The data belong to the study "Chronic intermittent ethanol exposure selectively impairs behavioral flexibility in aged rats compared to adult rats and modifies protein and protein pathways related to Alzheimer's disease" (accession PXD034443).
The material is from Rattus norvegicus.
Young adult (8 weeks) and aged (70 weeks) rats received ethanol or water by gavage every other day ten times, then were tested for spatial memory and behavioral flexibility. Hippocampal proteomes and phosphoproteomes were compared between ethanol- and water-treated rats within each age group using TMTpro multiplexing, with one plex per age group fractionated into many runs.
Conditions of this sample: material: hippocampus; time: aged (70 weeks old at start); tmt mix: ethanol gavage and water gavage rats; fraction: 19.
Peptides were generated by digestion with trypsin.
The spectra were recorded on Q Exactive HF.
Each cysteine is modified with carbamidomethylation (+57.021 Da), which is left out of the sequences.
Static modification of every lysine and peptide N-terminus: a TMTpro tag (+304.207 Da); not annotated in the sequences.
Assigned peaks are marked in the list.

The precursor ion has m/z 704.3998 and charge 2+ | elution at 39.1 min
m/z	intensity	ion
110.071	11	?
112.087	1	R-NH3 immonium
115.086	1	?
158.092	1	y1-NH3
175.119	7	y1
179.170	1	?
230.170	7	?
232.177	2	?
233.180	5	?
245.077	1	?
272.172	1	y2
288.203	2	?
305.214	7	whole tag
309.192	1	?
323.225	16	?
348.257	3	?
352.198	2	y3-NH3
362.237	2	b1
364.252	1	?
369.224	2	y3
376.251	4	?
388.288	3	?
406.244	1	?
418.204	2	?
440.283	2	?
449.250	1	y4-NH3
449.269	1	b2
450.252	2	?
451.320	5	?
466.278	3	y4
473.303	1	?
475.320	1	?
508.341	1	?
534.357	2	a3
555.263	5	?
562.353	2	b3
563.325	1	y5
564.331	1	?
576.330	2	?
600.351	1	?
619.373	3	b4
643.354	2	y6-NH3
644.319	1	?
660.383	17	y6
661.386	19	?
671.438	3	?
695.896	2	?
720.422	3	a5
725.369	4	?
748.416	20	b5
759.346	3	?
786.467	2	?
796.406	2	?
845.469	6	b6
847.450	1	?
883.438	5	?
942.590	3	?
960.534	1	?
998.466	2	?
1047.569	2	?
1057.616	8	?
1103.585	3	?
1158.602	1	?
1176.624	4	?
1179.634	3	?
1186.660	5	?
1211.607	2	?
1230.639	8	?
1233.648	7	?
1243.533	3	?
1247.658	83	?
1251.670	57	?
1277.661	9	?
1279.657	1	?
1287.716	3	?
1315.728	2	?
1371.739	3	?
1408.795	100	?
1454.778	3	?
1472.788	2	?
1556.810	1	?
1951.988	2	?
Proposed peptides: {"GSLGEPPPPPR": "90%"}
Precursor mass error: +0.6 ppm; Matched intensity: 16%; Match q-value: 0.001; Residues the ladder does not order: none